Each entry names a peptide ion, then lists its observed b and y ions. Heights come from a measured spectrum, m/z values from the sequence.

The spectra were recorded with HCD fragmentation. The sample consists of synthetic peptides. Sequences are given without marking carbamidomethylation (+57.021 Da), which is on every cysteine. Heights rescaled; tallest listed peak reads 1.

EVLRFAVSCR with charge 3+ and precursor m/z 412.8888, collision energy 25
(739.356,0.04)(y6) (716.409,0.03)(b6) (592.287,0.11)(y5) (554.308,0.07)(y9++) (521.250,0.77)(y4)
(504.774,0.65)(y8++) (448.232,0.30)(y7++) (422.182,1.00)(y3) (335.150,0.08)(y2) (261.129,0.05)(y4++)
(229.118,0.02)(b2) (211.594,0.05)(y3++) (175.119,0.06)(y1)

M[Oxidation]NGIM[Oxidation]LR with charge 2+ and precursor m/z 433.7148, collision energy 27
(719.387,0.37)(y6) (605.344,0.89)(y5) (579.227,0.02)(b5) (548.323,0.28)(y4) (435.238,1.00)(y3)
(432.191,0.03)(b4) (360.197,0.04)(y6++) (319.107,0.11)(b3) (303.176,0.02)(y5++) (288.203,0.50)(y2)
(274.665,0.02)(y4++) (262.086,0.35)(b2) (175.119,0.35)(y1)

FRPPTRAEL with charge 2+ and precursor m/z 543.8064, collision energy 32
(783.436,1.00)(y7) (686.383,0.08)(y6) (599.330,0.02)(b5) (478.259,0.11)(b8++) (470.272,0.03)(y8++)
(413.738,0.02)(b7++) (392.222,0.23)(y7++) (378.219,0.06)(b6++) (343.695,0.02)(y6++) (304.177,0.40)(b2)
(132.102,0.03)(y1)

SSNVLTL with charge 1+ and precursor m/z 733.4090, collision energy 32
(602.314,0.11)(b6) (501.267,0.18)(b5) (388.183,1.00)(b4) (346.234,0.03)(y3) (289.114,0.86)(b3)
(233.150,0.11)(y2) (175.071,0.05)(b2) (132.102,0.02)(y1)

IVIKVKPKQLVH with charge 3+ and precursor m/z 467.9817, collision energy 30
(1034.708,0.13)(b9) (948.599,0.09)(y8) (849.531,0.10)(y7) (721.436,0.24)(y6) (644.927,0.28)(y11++)
(595.393,1.00)(y10++) (574.400,0.02)(b10++) (553.407,0.02)(b5) (538.851,0.44)(y9++) (517.858,0.07)(b9++)
(496.288,0.03)(y4) (474.803,0.14)(y8++) (454.339,0.02)(b4) (453.829,0.02)(b8++) (425.269,0.05)(y7++)
(368.229,0.04)(y3) (361.221,0.07)(y6++) (341.255,0.08)(b6++) (326.244,0.01)(b3) (255.145,0.07)(y2)
(213.160,0.39)(b2) (156.077,0.59)(y1)

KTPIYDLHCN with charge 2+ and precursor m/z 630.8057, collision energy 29
(1132.509,0.14)(y9) (1031.462,1.00)(y8) (968.520,0.09)(b8) (934.409,0.10)(y7) (831.461,0.04)(b7)
(821.325,0.46)(y6) (718.377,0.06)(b6) (658.261,0.14)(y5) (566.758,0.18)(y9++) (564.779,0.11)(b9++)
(543.234,0.24)(y4) (516.234,1.00)(y8++) (484.764,0.04)(b8++) (440.287,0.03)(b4) (430.150,0.30)(y3)
(293.091,0.34)(y2) (230.150,0.44)(b2) (133.061,0.03)(y1)

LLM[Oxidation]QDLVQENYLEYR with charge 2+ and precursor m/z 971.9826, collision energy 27
(1716.790,0.04)(y13) (1569.754,0.26)(y12) (1476.740,0.01)(b12) (1441.696,0.27)(y11) (1363.656,0.04)(b11)
(1326.669,0.27)(y10) (1213.585,0.56)(y9) (1200.593,0.02)(b10) (1114.516,1.00)(y8) (1086.550,0.04)(b9)
(986.458,0.37)(y7) (957.507,0.04)(b8) (915.441,0.03)(y14++) (858.898,0.15)(y13++) (857.415,0.27)(y6)
(829.449,0.16)(b7) (785.381,0.02)(y12++) (743.372,0.13)(y5) (730.380,0.16)(b6) (617.296,0.28)(b5)
(580.309,0.21)(y4) (502.269,0.07)(b4) (467.225,0.29)(y3) (374.211,0.26)(b3) (338.182,0.32)(y2)
(227.175,0.12)(b2) (175.119,0.12)(y1)

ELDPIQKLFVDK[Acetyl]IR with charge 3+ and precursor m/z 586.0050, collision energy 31
(1301.794,0.02)(y10) (1188.710,0.13)(y9) (1084.604,0.02)(b9) (1060.651,0.23)(y8) (937.535,0.04)(b8)
(932.556,0.44)(y7) (824.451,0.02)(b7) (819.472,0.75)(y6) (813.983,0.03)(y13++) (757.440,0.31)(y12++)
(699.927,1.00)(y11++) (696.356,0.02)(b6) (672.404,0.77)(y5) (651.401,0.15)(y10++) (594.859,0.16)(y9++)
(573.336,0.75)(y4) (530.829,0.15)(y8++) (458.309,0.28)(y3) (410.240,0.03)(y6++) (358.161,0.02)(b3)
(336.706,0.05)(y5++) (288.203,0.08)(y2) (287.171,0.02)(y4++) (243.134,0.07)(b2) (175.119,0.09)(y1)

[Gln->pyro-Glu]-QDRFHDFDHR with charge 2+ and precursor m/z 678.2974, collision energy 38
(1181.476,0.01)(b9) (1044.417,0.32)(b8) (973.427,0.05)(y7) (929.390,0.03)(b7) (826.359,0.02)(y6)
(782.322,0.25)(b6) (689.300,0.04)(y5) (667.295,0.04)(b5) (591.242,0.01)(b9++) (574.273,0.07)(y4)
(565.268,0.01)(y8++) (530.236,0.02)(b4) (522.712,0.02)(b8++) (487.217,0.01)(y7++) (413.683,0.01)(y6++)
(391.664,0.02)(b6++) (383.167,0.09)(b3) (312.178,1.00)(y2) (227.066,0.01)(b2) (175.119,0.37)(y1)

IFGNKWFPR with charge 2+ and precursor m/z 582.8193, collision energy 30
(1051.547,0.24)(y8) (904.479,0.94)(y7) (893.467,0.02)(b7) (847.457,0.12)(y6) (746.398,0.03)(b6)
(733.414,0.15)(y5) (605.319,0.50)(y4) (560.319,0.03)(b5) (526.277,1.00)(y8++) (452.743,0.33)(y7++)
(447.237,0.02)(b7++) (432.224,0.02)(b4) (424.232,0.08)(y6++) (419.240,0.25)(y3) (367.211,0.02)(y5++)
(318.181,0.05)(b3) (272.172,0.20)(y2) (261.160,0.19)(b2) (175.119,0.10)(y1)

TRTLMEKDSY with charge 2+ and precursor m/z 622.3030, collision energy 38
(1062.525,0.05)(b9) (975.493,0.27)(b8) (860.466,0.37)(b7) (772.318,0.05)(y6) (732.371,0.92)(b6)
(603.328,0.64)(b5) (531.766,0.28)(b9++) (512.235,0.10)(y4) (488.250,0.66)(b8++) (472.288,0.34)(b4)
(359.204,0.06)(b3) (269.113,0.64)(y2) (258.156,0.10)(b2) (182.081,1.00)(y1)